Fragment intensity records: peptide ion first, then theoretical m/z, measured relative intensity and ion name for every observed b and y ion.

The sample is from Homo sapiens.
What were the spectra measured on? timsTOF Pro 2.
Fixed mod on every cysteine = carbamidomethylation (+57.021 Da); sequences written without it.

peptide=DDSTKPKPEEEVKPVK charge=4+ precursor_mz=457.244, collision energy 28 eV
343.234 | 100 y3
471.329 | 40 y4
479.266 | 38 y8 2+
527.793 | 47 y9 2+
564.264 | 34 b10 2+
570.397 | 30 y5
591.840 | 52 y10 2+
640.366 | 52 y11 2+
644.289 | 43 b6
699.440 | 29 y6
704.414 | 55 y12 2+
742.367 | 56 b13 2+
772.384 | 37 b7
828.483 | 93 y7
957.525 | 79 y8
1054.578 | 54 y9
1182.673 | 40 y10

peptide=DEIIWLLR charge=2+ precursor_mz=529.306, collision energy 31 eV
358.161 | 44 b3
401.287 | 39 y3
587.366 | 61 y4
700.450 | 100 y5
813.535 | 28 y6

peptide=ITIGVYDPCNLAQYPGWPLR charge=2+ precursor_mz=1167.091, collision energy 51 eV
385.245 | 79 b4
385.256 | 55 y3
484.313 | 78 b5
628.357 | 35 y5
725.409 | 100 y6
762.403 | 51 b7
859.456 | 33 b8
888.473 | 69 y7
1016.531 | 29 y8
1087.568 | 23 y9
1246.614 | 31 b11
1445.709 | 26 b13
1571.779 | 5 y13